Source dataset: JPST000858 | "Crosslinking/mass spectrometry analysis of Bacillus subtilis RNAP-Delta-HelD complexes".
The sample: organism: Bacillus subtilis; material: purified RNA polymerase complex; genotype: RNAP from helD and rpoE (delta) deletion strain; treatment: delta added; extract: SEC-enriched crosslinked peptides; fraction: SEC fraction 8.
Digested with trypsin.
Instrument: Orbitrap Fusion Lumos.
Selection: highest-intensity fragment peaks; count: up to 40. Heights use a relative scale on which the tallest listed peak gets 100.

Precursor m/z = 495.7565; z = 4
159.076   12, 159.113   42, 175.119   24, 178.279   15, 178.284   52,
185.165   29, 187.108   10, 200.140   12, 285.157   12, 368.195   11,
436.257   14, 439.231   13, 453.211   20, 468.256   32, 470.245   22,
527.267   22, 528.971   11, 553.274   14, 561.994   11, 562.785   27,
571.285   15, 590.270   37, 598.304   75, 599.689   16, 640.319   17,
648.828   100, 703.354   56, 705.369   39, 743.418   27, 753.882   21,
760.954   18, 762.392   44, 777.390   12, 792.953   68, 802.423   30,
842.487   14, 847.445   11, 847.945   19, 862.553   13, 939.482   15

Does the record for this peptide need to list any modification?
No, there is none to report.

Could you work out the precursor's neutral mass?
Taking the proton mass 1.00728 off the m/z and then multiplying by 4 gives 1978.997 Da.

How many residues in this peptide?
Residues: 19.

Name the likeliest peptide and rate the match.
AGGTGLNLTAANHVIHYDR
How sure: 0.99

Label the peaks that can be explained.
y1 = 175.119; y3 = 453.211; y4 = 590.270; y5 = 703.354; y6 = 802.423; y7 = 939.482; y7(2+) = 470.245; y8(2+) = 527.267; y9(2+) = 562.785; y10(2+) = 598.304; y11(2+) = 648.828; y12(2+) = 705.369; y13(2+) = 762.392; y15(2+) = 847.445; b7 = 571.285; y11-NH3(2+) = 640.319; y13-NH3(2+) = 753.882; b6-H2O = 439.231; b7-H2O = 553.274; int. GT = 159.076; int. GLN = 285.157; y15(2+)+i = 847.945

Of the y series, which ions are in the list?
y1, y3, y4, y5, y6, y7, y8, y9, y10, y11, y12, y13 and y15.

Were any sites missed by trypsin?
No.

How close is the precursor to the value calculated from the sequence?
Calculated m/z: 495.7566; error: -0.2 ppm.

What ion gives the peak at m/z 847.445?
That's y15(2+) at m/z 847.445, in other words the last 15 residues (GLNLTAANHVIHYDR), charge 2+.